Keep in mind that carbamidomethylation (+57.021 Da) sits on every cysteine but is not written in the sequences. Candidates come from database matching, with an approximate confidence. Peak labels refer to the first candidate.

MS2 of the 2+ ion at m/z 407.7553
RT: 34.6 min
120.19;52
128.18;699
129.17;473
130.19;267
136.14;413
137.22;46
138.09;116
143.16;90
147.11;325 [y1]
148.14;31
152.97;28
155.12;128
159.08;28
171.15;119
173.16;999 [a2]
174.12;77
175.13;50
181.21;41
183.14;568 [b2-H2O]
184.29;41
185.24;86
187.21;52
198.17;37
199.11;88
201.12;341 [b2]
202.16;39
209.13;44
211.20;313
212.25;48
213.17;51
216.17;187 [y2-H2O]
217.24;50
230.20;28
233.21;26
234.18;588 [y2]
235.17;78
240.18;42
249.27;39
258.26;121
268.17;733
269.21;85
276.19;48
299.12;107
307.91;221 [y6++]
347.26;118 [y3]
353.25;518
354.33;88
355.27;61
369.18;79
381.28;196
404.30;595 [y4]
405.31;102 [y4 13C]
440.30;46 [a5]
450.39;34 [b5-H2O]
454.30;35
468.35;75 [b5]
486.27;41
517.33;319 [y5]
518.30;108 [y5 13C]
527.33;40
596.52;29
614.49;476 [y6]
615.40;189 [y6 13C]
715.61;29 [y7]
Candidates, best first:
* VTPLGISK [near certain]
Modified residues: none
Theoretical neutral mass: 813.4960 Da
Matched intensity: 47%
Cleavages seen: 7 of 7

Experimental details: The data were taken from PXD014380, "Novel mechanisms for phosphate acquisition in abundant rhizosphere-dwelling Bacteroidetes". The sample was obtained from Flavobacterium sp. 316. The sample: strain: DSM2064 (UW101); treatment: phosphate replete; dose: 1.4 mM KH2PO4; medium: Minimal A medium with glucose. Cleaved with trypsin. MS used: Orbitrap Fusion ETD. MS2 resolution: low (0.5 m/z tolerance).